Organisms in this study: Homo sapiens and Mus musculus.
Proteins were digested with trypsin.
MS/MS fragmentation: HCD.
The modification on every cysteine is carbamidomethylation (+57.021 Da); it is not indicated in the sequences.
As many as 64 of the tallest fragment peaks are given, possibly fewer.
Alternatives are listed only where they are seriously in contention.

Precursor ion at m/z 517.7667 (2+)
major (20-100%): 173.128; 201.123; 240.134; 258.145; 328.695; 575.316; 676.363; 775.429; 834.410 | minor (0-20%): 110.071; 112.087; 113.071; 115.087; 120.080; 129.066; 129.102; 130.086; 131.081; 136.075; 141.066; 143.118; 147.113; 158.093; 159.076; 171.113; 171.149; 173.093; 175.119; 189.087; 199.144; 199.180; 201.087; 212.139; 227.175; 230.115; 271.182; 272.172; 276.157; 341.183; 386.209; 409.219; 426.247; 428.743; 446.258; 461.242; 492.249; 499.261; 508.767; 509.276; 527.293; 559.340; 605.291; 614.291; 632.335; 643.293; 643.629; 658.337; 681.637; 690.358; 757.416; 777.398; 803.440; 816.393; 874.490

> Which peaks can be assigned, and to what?
175.119 = y1+ +R; 272.172 = y2+ +P; 426.247 = y4+ +PG; 527.293 = y5+ +T; 690.358 = y6+ +Y; 834.410 = y8+ +GS; 201.123 = b2+ +SL; 258.145 = b3+ +G; 158.093 = y1-NH3+; 409.219 = y4-NH3+; 816.393 = y8-H2O+; 240.134 = b3-H2O+; 173.128 = a2+; 508.767 = precursor-H2O++; 143.118 = int. LG-CO; 171.113 = int. LG; 112.087 = imm(R-NH3); 136.075 = imm(Y)

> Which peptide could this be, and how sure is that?
SLGSYTPGPR
Reliability: 0.99
Alternative assignments: none

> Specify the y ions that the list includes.
y1, y2, y4, y5, y6 and y8.